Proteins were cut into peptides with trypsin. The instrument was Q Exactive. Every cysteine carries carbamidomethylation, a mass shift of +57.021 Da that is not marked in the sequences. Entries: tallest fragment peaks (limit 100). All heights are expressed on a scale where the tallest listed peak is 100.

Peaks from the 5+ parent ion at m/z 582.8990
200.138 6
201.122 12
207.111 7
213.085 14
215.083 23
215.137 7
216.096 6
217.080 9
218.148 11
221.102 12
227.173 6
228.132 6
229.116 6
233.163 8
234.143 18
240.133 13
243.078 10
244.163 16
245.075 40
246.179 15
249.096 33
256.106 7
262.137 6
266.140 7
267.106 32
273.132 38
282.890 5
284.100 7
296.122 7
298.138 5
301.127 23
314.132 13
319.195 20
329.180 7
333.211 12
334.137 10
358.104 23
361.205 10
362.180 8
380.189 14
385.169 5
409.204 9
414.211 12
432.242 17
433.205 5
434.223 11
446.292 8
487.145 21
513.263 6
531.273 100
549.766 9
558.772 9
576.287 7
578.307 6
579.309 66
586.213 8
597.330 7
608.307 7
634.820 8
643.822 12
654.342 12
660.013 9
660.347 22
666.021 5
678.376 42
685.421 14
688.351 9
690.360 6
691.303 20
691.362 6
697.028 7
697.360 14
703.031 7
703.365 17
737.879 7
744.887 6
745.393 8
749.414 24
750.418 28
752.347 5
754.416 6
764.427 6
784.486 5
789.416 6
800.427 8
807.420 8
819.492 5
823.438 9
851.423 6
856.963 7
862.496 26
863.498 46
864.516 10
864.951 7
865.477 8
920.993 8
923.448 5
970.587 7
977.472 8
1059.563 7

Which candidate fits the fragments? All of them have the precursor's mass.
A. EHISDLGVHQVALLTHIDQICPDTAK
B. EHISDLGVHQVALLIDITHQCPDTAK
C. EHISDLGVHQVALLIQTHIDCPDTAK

EHISDLGVHQVALLTHIDQICPDTAK, listed as A.

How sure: high, 99%
Explained peaks: y2-H2O (200.138), y2-NH3 (201.122), y2 (218.148), b2-H2O (249.096), y5²⁺ (266.140), b2 (267.106), PDT-H2O internal (296.122), PDT internal (314.132), y3 (319.195), b3-H2O (362.180), b3 (380.189), PDTA internal (385.169), y11³⁺ (433.205), y4 (434.223), y5-H2O (513.263), y5 (531.273), b10-H2O²⁺ (549.766), b10²⁺ (558.772), b11²⁺ (608.307), b12-H2O²⁺ (634.820), b12²⁺ (643.822), b18³⁺ (660.347), y6 (691.303), b13-H2O²⁺ (691.362), b19³⁺ (703.031), b19³⁺ isotope (703.365), b7 (752.347), b15²⁺ (807.420), b8 (851.423)